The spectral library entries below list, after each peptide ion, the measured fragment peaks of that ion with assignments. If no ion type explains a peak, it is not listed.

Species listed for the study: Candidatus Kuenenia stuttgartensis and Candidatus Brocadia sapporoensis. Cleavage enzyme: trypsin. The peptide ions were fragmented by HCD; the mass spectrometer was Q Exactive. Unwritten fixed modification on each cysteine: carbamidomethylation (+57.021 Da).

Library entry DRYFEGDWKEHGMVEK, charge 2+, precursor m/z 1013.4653
147.113|18 "y1", 255.109|27 "b2-NH3", 258.147|23 "y2-H2O", 272.136|19 "b2", 276.157|19 "y2", 375.227|20 "y3", 418.174|19 "b3-NH3", 425.199|14 "int(HGMV)"
506.268|14 "y4", 563.288|56 "y5", 683.326|15 "y6-NH3", 700.348|32 "y6", 711.316|29 "b5", 826.355|23 "b13++", 829.395|16 "y7", 875.892|29 "b14++"
883.360|100 "b7", 940.405|16 "b15++", 1004.960|15 "parent-NH3++", 1069.453|17 "b8", 1143.568|29 "y9", 1197.539|24 "b9", 1326.585|17 "b10"
Estimated confidence: 0.99